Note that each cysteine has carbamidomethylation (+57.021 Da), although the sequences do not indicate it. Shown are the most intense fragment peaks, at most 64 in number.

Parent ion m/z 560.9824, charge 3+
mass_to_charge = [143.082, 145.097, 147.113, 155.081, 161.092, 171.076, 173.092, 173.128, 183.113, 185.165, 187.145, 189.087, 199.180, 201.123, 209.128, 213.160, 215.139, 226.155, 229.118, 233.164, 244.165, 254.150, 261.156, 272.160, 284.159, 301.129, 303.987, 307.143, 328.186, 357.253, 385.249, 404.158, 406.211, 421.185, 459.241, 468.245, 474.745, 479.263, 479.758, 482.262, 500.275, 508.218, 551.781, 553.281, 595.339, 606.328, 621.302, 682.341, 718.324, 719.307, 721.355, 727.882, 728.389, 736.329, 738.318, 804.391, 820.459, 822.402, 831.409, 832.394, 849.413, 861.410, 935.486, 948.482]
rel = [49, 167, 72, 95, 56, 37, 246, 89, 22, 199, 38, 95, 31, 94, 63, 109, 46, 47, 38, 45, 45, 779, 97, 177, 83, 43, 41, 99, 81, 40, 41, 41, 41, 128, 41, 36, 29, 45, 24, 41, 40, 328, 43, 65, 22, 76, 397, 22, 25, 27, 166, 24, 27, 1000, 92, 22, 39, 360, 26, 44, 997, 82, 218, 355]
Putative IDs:
* LLSQHHQVPIHFPK	0.55
* anything else	0.45
Neutral mass: 1679.925 Da
Matched peaks:
* 147.113 = y1+
* 199.180 = a2+
* 226.155 = y2-H2O+
* 244.165 = y2+
* 727.882 = y12++
* 728.389 = y12++ isotope
* 820.459 = y7-NH3+
Another precursor seems to contribute: ATVLDLSCNK/2 at m/z 560.79, with b2+ 173.092, y2+ 261.156, b3+ 272.160, y3+ 421.185, b5+ 500.275, y4+ 508.218, y5+ 621.302, y6+ 736.329, y7+ 849.413, y8+ 948.482

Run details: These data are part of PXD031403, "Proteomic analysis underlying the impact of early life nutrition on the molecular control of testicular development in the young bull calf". The specimen is from Bos taurus. Experimental condition: material: testes parenchyma. Digestion was done with trypsin. MS instrument: Q Exactive | fragmentation: HCD.